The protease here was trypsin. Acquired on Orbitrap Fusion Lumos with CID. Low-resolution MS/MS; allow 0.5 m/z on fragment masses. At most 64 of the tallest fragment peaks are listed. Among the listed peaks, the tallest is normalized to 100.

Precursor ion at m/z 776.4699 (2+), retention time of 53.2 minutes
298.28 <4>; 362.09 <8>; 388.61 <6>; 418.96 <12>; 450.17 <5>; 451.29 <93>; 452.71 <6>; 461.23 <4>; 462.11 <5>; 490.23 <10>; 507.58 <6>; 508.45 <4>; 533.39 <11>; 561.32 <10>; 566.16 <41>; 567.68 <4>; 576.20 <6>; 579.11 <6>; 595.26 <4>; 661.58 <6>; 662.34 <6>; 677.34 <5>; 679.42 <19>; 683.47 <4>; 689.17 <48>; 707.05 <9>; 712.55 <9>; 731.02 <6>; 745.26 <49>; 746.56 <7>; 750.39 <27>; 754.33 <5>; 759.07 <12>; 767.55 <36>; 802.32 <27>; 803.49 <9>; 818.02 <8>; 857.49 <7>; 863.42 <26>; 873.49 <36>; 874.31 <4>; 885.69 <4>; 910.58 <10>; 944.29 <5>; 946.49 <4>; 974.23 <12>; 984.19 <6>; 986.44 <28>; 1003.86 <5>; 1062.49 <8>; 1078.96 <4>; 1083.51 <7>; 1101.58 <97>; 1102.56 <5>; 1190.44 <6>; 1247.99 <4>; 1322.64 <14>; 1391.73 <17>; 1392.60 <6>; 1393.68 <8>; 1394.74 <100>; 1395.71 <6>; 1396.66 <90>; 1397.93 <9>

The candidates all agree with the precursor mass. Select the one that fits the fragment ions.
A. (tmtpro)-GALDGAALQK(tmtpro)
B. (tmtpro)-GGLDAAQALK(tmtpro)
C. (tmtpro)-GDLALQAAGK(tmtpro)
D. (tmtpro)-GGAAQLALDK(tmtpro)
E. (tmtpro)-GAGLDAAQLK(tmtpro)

(tmtpro)-GGAAQLALDK(tmtpro) (D). b and y ions that find a matching peak: 6 for A, 6 for B, 7 for C, 17 for D and 6 for E.

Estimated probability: 0.99
Annotated peaks:
| m/z | ion |
|---|---|
| 1101.58 | b9 |
| 451.29 | y1 |
| 689.17 | b5 |
| 566.16 | y2 |
| 873.49 | b7 |
| 767.55 | precursor-H2O(2+) |
| 986.44 | b8 |
| 802.32 | b6 |
| 750.39 | y4 |
| 863.42 | y5 |
| 679.42 | y3 |
| 418.96 | b2 |
| 533.39 | a4 |
| 490.23 | b3 |
| 561.32 | b4 |
| 803.49 | b6 isotope |
| 362.09 | b1 |
| 1062.49 | y7 |
| 1083.51 | b9-H2O |
| 462.11 | a3 |
| 1102.56 | b9 isotope |
| 874.31 | b7 isotope |